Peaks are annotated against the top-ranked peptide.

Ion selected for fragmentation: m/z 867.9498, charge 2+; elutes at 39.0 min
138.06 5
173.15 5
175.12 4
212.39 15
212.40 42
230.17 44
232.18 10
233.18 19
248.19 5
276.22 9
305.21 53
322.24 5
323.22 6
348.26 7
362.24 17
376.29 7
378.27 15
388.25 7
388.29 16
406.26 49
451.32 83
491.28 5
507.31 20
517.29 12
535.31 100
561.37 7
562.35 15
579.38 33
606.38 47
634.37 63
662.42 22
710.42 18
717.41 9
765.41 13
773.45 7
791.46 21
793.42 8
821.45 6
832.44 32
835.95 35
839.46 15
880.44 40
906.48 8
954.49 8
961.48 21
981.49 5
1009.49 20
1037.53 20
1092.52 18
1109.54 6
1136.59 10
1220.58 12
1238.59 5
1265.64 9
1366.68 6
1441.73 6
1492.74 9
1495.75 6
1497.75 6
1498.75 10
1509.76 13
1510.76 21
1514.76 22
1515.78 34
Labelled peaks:
ion	m/z
y1+	451.32
y2+	579.38
y3+	710.42
y4+	839.46
y5+	954.49
b1+	406.26
b2+	535.31
b3+	634.37
y2-H2O+	561.37
y2-NH3+	562.35
y4-H2O+	821.45
y6-CH4SO+	1037.53
y7-CH4SO+	1136.59
y8-CH4SO+	1265.64
b2-H2O+	517.29
b4-CH4SO+	717.41
b5-CH4SO+	832.44
b6-CH4SO+	961.48
b7-CH4SO+	1092.52
b8-CH4SO+	1220.58
a1+	378.27
a2+	507.31
a3+	606.38
precursor-CH4SO++	835.95
tag ion	305.21
Best candidate: [TMTpro]-TEVM[Oxidation]DEMQK[TMTpro] (85%); alternatively [TMTpro]-TEVMDEM[Oxidation]QK[TMTpro] (10%)
Localization is not certain.
PTMs: a TMTpro tag on the N-terminus, oxidation on M4 and a TMTpro tag on K9 | Mass error: +1.5 ppm | Bond coverage: 8 of 8 | Residues the ladder does not order: none

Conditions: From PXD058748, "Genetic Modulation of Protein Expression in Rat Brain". Organism of origin: Rattus norvegicus. Sample details: material: whole brain. Peptides were produced with trypsin as the protease. How were the spectra acquired? On Orbitrap Fusion, using HCD.